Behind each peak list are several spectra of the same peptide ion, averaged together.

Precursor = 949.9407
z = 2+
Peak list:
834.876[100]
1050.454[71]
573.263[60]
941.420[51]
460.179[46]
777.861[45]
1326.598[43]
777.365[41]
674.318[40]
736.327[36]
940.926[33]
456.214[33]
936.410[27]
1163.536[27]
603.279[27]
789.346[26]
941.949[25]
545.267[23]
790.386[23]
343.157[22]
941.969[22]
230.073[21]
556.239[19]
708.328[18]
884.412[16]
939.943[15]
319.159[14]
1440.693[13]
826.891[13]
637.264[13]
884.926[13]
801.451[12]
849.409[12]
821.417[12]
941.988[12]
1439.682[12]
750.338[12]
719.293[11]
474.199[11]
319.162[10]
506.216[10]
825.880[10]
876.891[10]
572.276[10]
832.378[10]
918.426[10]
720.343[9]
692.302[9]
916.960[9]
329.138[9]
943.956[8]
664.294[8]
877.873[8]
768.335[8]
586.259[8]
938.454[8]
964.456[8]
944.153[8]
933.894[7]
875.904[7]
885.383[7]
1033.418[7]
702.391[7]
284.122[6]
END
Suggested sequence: MVN(+0.98)NIYLNFDAFHGDK
Chance of being right: 0.85
Other candidates: MVNN(+0.98)IYLNFDAFHGDK (prob. 0.15)
Modified residues: deamidation on N3
Formula: C86H123N21O26S
Calculated monoisotopic mass: 1897.8669 Da
Matched intensity: 76%
Cleavages seen: 13 of 15
Fragment ions (top candidate): 230.073 int. N(+0.98)N | 319.162 y3 | 329.138 int. VN(+0.98)N | 343.157 int. N(+0.98)NI | 456.214 y4 | 460.179 b4 | 506.216 int. N(+0.98)NIY | 545.267 a5 | 556.239 b5-NH3 | 573.263 b5 | 586.259 y5-NH3 | 603.279 y5 | 674.318 y6 | 708.328 a6 | 719.293 b6-NH3 | 720.343 y12^2+ | 736.327 b6 | 777.365 y13^2+ | 777.861 y13^2+ isotope | 789.346 y7 | 821.417 a7 | 825.880 y14-H2O^2+ | 832.378 b7-NH3 | 834.876 y14^2+ | 849.409 b7 | 875.904 y15-NH3^2+ | 884.412 y15^2+ | 884.926 y15^2+ isotope | 936.410 y8 | 940.926 precursor-H2O^2+ | 941.420 precursor-NH3^2+ | 1033.418 y9-NH3 | 1050.454 y9 | 1163.536 y10 | 1326.598 y11 | 1439.682 y12 | 1440.693 y12 isotope

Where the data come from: The sample analysed here came from Zea mays. Fragmentation: CID.